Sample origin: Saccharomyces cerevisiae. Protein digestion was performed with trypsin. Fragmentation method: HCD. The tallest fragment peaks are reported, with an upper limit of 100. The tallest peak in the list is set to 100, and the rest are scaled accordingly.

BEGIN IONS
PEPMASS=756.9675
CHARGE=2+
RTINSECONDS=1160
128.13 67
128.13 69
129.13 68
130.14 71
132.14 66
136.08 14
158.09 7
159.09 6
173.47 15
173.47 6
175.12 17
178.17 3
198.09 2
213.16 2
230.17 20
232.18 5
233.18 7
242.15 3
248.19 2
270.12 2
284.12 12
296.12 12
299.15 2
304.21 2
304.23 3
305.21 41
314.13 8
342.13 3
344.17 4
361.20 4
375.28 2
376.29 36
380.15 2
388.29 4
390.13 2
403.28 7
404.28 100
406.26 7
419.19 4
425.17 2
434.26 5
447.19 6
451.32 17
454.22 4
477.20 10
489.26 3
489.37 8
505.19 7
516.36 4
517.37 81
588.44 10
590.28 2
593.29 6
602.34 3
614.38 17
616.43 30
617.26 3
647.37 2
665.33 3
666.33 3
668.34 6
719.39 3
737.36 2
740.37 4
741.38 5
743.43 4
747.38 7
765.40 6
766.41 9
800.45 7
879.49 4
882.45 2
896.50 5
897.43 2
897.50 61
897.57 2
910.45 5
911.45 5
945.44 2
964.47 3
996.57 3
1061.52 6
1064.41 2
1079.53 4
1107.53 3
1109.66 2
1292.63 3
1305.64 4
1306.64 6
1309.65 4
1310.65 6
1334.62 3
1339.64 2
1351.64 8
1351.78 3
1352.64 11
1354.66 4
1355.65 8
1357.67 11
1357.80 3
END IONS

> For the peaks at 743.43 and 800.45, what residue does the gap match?
The two peaks differ by 57.02; this matches glycine (G), residue mass 57.02.

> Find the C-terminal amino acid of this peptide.
Lysine (K)

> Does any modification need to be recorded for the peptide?
Yes, this peptide has an iTRAQ 8-plex tag on the N-terminus and an iTRAQ 8-plex tag on K8.

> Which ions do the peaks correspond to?
451.32: y1 +K[+304.2054]; 614.38: y2 +Y; 743.43: y3 +E; 800.45: y4 +G; 897.50: y5 +P; 996.57: y6 +V; 1109.66: y7 +I; 404.28: b1 +[+304.2054]-V; 517.37: b2 +I; 616.43: b3 +V; 879.49: y5-H2O; 376.29: a1; 489.37: a2; 588.44: a3; 284.12: int. PGE; 447.19: int. PGEY; 136.08: imm(Y); 305.21: intact tag

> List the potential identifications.
* [+304.2054]-VIVPGEYK[+304.2054] [almost certain]

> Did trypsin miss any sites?
No missed sites.

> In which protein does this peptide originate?
FACT complex subunit POB3 (POB3, Q04636), residues 369 to 376.